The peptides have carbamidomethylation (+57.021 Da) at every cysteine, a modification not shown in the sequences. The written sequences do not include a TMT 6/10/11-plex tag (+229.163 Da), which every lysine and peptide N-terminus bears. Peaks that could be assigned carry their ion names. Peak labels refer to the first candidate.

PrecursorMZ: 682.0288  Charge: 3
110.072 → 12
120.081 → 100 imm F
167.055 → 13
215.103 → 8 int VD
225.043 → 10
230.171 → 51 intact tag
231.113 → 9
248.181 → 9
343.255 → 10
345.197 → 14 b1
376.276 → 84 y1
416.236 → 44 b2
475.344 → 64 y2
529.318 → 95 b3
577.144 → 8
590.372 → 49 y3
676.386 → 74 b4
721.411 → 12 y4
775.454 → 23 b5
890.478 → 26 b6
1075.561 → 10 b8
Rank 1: DALFVDGQFTMDVK
Assignment confidence: 99%
PTMs: only the fixed ones
Calculated mass: 2043.0753 Da
Backbone bonds with an ion: 11 of 13
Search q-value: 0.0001
Order taken from the database: G7-Q8, F9-T10

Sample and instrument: Sample: Danio rerio. The sample: material: liver; time: 21 days exposure. Proteins were cut into peptides with trypsin. The mass spectrometer used for acquisition was Q Exactive.